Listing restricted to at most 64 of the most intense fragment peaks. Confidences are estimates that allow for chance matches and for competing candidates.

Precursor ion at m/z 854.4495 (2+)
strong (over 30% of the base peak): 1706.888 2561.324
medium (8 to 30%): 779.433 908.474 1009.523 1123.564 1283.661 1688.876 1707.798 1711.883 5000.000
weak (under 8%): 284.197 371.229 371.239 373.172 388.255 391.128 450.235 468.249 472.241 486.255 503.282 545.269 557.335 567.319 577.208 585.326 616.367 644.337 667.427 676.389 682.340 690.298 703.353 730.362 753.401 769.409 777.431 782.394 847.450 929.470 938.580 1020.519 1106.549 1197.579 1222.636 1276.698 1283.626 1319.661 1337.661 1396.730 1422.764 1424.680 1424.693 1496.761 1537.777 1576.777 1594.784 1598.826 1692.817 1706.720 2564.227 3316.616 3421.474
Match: LGLSDVNTEYIDQLK 0.99
Modifications: none
Elemental formula: C75H122N18O27
Precursor mass error: +6.9 ppm
Protein match: Cysteine protease (EDS130_LOCUS19967, A0A814P041)
Measured neutral mass: 1706.884 Da
Interpreted peaks: b3 = 284.197 | b4 = 371.229 | int. GLSD = 373.172 | y3 = 388.255 | b5-H2O = 468.249 | b5 = 486.255 | y4 = 503.282 | b6-H2O = 567.319 | b6 = 585.326 | y5 = 616.367 | b7-NH3 = 682.340 | y6 = 779.433 | y7 = 908.474 | y8 = 1009.523 | y9 = 1123.564 | y10 = 1222.636 | y11-H2O = 1319.661 | y11 = 1337.661 | y12 = 1424.693 | y13 = 1537.777 | y14-H2O = 1576.777

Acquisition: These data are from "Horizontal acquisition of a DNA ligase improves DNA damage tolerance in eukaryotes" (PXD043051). Organism of origin: Adineta vaga. Conditions of this sample: material: whole animal soluble protein extract. Digestion was done with trypsin. Mass spectrometer: timsTOF Pro.